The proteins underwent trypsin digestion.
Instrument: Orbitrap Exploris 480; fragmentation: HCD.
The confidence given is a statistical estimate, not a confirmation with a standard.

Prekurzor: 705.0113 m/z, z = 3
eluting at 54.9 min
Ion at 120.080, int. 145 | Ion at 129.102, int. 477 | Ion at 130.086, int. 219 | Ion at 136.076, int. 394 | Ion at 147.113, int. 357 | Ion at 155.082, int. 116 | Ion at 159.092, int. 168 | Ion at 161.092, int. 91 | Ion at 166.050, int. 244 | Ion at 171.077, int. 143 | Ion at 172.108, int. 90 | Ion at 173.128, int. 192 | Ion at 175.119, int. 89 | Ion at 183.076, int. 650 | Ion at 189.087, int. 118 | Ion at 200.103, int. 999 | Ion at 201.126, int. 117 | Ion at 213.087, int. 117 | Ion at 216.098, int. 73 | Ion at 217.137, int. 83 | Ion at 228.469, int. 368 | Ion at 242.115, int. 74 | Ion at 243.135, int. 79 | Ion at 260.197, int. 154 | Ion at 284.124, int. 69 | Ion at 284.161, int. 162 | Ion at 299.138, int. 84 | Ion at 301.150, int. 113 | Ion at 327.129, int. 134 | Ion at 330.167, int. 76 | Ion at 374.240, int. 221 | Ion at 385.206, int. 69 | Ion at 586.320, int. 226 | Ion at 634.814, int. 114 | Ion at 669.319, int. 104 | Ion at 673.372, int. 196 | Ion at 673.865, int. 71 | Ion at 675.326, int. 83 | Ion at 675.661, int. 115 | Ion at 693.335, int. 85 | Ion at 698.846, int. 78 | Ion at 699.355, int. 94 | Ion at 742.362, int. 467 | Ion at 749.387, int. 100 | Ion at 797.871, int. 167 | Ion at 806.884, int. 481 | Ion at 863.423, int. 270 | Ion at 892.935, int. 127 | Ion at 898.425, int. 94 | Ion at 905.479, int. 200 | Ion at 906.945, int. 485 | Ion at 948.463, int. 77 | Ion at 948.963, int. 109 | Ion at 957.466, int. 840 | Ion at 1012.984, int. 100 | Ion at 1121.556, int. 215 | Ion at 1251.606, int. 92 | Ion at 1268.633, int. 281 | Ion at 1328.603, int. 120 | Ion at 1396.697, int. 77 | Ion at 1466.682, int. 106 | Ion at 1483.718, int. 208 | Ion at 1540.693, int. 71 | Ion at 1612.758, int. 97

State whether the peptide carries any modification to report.
No, none to report.

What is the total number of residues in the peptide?
18 residues in total.

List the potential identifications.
{"AQTSLESQFTDRYPDNLK": "very high"}

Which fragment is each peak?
{"imm. F": 120.080, "y1-H2O": 129.102, "y1-NH3": 130.086, "imm. Y": 136.076, "y1": 147.113, "int TS-CO": 161.092, "int TS-H2O": 171.077, "a2": 172.108, "b2-NH3": 183.076, "int TS": 189.087, "b2": 200.103, "int PD": 213.087, "int SQ": 216.098, "int LE": 243.135, "y2": 260.197, "b3-NH3": 284.124, "b3": 301.150, "int PDN": 327.129, "int SLE": 330.167, "y3": 374.240, "y5": 586.320, "y10++": 634.814, "y11++": 698.846, "y12++": 742.362, "y6": 749.387, "y13-H2O++": 797.871, "y13++": 806.884, "y14++": 863.423, "y15-NH3++": 898.425, "y7": 905.479, "y15++": 906.945, "y16-H2O++": 948.463, "y16-H2O++ M+1": 948.963, "y16++": 957.466, "y17-NH3++": 1012.984, "y9": 1121.556, "y10-NH3": 1251.606, "y10": 1268.633, "y11": 1396.697, "y12-NH3": 1466.682, "y12": 1483.718, "y13": 1612.758}

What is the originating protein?
Thyroid transcription factor 1-associated protein 26 (CCDC59, Q9P031), residues 77 to 94.